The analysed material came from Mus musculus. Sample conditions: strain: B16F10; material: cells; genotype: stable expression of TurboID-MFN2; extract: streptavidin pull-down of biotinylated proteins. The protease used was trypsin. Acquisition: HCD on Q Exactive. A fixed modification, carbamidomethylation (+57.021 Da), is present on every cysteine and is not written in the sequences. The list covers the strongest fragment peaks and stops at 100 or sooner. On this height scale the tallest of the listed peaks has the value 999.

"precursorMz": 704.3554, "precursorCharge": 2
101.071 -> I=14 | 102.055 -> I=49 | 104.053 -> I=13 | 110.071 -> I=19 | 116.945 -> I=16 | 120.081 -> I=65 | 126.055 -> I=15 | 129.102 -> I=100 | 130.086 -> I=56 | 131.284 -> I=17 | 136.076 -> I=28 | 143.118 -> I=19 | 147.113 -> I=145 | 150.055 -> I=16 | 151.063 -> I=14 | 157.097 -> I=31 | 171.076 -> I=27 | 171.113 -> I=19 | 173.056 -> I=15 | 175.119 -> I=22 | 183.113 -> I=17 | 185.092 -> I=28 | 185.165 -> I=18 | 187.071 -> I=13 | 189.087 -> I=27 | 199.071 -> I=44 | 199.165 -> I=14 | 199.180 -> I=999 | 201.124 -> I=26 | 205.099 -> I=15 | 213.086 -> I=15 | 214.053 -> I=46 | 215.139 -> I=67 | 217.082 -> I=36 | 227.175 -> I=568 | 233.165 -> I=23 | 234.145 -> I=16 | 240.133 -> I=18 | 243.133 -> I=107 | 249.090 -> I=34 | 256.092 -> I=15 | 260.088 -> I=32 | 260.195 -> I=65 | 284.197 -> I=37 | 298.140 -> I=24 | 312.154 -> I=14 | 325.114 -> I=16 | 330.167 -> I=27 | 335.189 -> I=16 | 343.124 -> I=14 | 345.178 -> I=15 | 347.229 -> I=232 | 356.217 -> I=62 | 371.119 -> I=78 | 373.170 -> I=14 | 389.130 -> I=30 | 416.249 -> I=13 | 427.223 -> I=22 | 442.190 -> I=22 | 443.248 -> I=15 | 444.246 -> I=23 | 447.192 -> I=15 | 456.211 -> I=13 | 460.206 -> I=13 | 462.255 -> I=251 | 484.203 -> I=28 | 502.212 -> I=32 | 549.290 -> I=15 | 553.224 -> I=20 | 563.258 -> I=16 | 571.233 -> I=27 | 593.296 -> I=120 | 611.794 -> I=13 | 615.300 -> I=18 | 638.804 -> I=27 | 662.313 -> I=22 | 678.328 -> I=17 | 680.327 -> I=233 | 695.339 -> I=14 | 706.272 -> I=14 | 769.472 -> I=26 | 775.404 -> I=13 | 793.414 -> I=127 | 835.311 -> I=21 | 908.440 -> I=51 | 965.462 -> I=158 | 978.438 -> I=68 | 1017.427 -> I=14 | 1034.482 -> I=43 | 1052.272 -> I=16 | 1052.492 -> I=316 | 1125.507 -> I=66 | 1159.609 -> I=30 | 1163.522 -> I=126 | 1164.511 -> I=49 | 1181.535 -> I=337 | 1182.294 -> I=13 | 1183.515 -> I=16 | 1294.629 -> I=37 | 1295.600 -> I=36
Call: LLESGDLSMN(+0.98)SIK
Posterior probability: 99%
Also possible: none found
Formula: C59H102N14O23S
Calculated mass: 1406.6963 Da
Mass error: -0.0 ppm
Matched intensity: 78%
Backbone bonds with an ion: 12 of 12
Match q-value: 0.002
Source protein: AP-3 complex subunit delta-1 (Ap3d1, O54774)
Location: 1107-1119
Organism: Mus musculus
Measured neutral mass: 1406.696 Da
Order not fixed by the main ion series: none
Peaks accounted for: 147.113 = y1, 260.195 = y2, 347.229 = y3, 462.255 = y4, 593.296 = y5, 680.327 = y6, 793.414 = y7, 908.440 = y8, 965.462 = y9, 1052.492 = y10, 1181.535 = y11, 1294.629 = y12, 227.175 = b2, 356.217 = b3, 443.248 = b4, 615.300 = b6, 129.102 = y1-H2O, 130.086 = y1-NH3, 444.246 = y4-H2O, 662.313 = y6-H2O, 775.404 = y7-H2O, 1034.482 = y10-H2O, 1163.522 = y11-H2O, 1164.511 = y11-NH3, 638.804 = y12-H2O^2, 199.180 = a2, 173.056 = int GD, 183.113 = int LS-H2O, 189.087 = int ES-CO, 199.071 = int ES-H2O, 201.124 = int LS, 215.139 = int LE-CO, 217.082 = int ES, 243.133 = int LE, 260.088 = int SGD, 312.154 = int LES-H2O, 330.167 = int LES, 373.170 = int SGDL, 389.130 = int ESGD, 447.192 = int DLSM, 102.055 = immonium E, 104.053 = immonium M